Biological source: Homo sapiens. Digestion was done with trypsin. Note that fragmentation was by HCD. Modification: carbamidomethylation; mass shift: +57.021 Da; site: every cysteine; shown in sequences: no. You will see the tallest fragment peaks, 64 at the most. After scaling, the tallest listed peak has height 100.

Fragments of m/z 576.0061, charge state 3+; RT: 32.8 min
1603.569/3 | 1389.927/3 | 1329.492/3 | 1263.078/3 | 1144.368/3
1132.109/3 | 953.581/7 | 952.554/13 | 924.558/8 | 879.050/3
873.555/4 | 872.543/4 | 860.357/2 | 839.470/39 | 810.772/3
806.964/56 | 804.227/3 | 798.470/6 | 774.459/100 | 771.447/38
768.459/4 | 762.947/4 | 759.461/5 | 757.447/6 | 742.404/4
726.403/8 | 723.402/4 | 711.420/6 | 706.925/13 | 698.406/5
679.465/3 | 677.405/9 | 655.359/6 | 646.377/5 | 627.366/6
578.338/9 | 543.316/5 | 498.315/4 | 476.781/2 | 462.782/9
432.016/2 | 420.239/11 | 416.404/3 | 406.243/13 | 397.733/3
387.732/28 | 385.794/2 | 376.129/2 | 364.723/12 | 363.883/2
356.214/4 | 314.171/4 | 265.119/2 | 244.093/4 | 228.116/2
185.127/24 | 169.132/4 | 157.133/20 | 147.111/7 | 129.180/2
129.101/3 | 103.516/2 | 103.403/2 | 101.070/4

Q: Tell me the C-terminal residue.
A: The residue is lysine (K).

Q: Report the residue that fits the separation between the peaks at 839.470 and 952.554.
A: Measured gap 113.084 versus residue mass 113.084: a match to leucine or isoleucine (L/I).

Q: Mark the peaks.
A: imm Q 101.07 | y1-H2O 129.10 | y1 147.11 | a2 157.13 | b2 185.13 | b3 314.17 | b6 2+ 356.21 | y6 2+ 387.73 | b7 2+ 420.24 | b8 2+ 476.78 | y4 578.34 | y5 677.41 | y11-NH3 2+ 698.41 | y11 2+ 706.93 | b6 711.42 | y12 2+ 771.45 | y6 774.46 | y13 2+ 806.96 | b7 839.47 | a8 924.56 | b8 952.55

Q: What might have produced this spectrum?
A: LAEIRQQIPVFRQK (confidence 99%)

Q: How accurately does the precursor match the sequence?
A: Theoretical m/z = 576.0089, thus error = -4.9 ppm.

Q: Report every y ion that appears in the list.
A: y1, y4, y5, y6, y11, y12 and y13.